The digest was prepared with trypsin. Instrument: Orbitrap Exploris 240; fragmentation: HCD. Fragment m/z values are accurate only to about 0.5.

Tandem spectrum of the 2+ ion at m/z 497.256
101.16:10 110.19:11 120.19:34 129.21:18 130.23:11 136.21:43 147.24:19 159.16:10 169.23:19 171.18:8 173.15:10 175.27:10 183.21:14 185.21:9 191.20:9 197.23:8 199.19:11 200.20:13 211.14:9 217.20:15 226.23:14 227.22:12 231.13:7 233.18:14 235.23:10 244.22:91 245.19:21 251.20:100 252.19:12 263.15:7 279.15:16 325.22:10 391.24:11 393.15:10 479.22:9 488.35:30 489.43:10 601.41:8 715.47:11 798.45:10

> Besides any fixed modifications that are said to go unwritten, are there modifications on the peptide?
No.

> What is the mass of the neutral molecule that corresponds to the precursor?
Neutral mass: 992.497 Da; formula: (m/z − 1.00728) × 2.

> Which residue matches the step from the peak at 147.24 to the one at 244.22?
The gap equals 96.98 and corresponds to proline (P), which has a residue mass of 97.05.

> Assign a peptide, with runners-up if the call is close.
DYNLPFPK - secure, 99%

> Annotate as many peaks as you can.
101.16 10 n/a
110.19 11 n/a
120.19 34 F immonium
129.21 18 y1-H2O
130.23 11 n/a
136.21 43 Y immonium
147.24 19 y1
159.16 10 n/a
169.23 19 n/a
171.18 8 n/a
173.15 10 n/a
175.27 10 n/a
183.21 14 n/a
185.21 9 n/a
191.20 9 n/a
197.23 8 n/a
199.19 11 n/a
200.20 13 n/a
211.14 9 n/a
217.20 15 n/a
226.23 14 y2-H2O
227.22 12 n/a
231.13 7 n/a
233.18 14 n/a
235.23 10 n/a
244.22 91 y2
245.19 21 n/a
251.20 100 a2
252.19 12 n/a
263.15 7 n/a
279.15 16 b2
325.22 10 n/a
391.24 11 y3
393.15 10 b3
479.22 9 n/a
488.35 30 n/a
489.43 10 n/a
601.41 8 y5
715.47 11 y6
798.45 10 n/a